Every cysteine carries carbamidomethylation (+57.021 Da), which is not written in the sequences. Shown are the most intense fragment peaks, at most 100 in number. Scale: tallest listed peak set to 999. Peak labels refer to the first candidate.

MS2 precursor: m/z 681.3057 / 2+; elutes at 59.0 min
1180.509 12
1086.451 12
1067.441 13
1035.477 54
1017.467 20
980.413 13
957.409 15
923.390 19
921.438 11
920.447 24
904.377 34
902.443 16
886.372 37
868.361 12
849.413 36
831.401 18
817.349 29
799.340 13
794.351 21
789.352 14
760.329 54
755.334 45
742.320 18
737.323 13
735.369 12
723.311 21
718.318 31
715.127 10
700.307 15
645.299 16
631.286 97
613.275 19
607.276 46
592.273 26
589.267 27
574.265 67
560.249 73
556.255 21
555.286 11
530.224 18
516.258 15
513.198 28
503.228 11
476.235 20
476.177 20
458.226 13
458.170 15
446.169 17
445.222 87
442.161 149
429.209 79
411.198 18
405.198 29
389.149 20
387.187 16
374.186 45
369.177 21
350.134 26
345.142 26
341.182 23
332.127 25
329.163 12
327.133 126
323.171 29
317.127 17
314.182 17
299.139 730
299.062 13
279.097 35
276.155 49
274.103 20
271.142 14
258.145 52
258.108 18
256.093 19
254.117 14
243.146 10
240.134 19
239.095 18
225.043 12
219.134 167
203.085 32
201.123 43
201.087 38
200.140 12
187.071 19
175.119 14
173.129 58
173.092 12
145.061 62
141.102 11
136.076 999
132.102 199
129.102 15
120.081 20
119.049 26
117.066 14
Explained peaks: 136.076 = Y immonium; 299.139 = a2; 132.102 = y1; 219.134 = y2; 442.161 = b3; 327.133 = b2; 445.222 = AK[GG]M internal; 429.209 = DAK[GG] internal; 560.249 = DAK[GG]M internal; 574.265 = K[GG]MAE internal; 145.061 = GS internal; 1035.477 = y9; 258.145 = y3-H2O; 276.155 = y3; 607.276 = y6; 755.334 = b5; 374.186 = K[GG]M internal; 201.123 = y2-H2O; 201.087 = AE internal; 886.372 = b6; 849.413 = y7; 279.097 = YD internal; 203.085 = MA internal; 405.198 = y4; 513.198 = b4; 589.267 = y6-H2O; 345.142 = AEGS internal; 592.273 = YDAK[GG] internal; 350.134 = YDA internal; 332.127 = MAE internal; 920.447 = y8; 476.235 = y5; 1017.467 = y9-H2O; 389.149 = MAEG internal; 274.103 = EGS internal; 256.093 = EGS-H2O internal; 187.071 = DA internal; 831.401 = y7-H2O; 258.108 = AEG internal; 314.182 = AK[GG] internal; 902.443 = y8-H2O; 387.187 = y4-H2O; 957.409 = b7; 516.258 = AK[GG]MA internal; 117.066 = GS-CO internal; 737.323 = b5-H2O; 458.226 = y5-H2O; 173.092 = AE-CO internal; 1086.451 = b8; 868.361 = b6-H2O
Rank 1: YYDAK[GG]MAEGSI
Certainty: high
Formula: C59H88N14O21S; Theoretical neutral mass: 1360.5969 Da; Precursor error: -0.1 ppm; Share of listed intensity explained: 80%; Cleavages seen: 9 of 10; Taxon: Phaffia rhodozyma; Order not shown by the fragments: none

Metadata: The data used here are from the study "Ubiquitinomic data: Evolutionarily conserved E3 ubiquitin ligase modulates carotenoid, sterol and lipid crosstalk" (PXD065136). The sample was sourced from Phaffia rhodozyma. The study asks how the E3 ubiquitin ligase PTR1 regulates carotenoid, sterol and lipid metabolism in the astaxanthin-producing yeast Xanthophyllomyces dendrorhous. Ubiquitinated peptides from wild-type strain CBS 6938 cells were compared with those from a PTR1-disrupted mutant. The sample: strain: CBS 6938; genotype: wild type; material: cells; time: 12 h culture; extract: K-ε-GG ubiquitin remnant peptide enrichment. Digestion was done with trypsin. For these measurements the instrument was Q Exactive HF-X and fragmentation was done by HCD.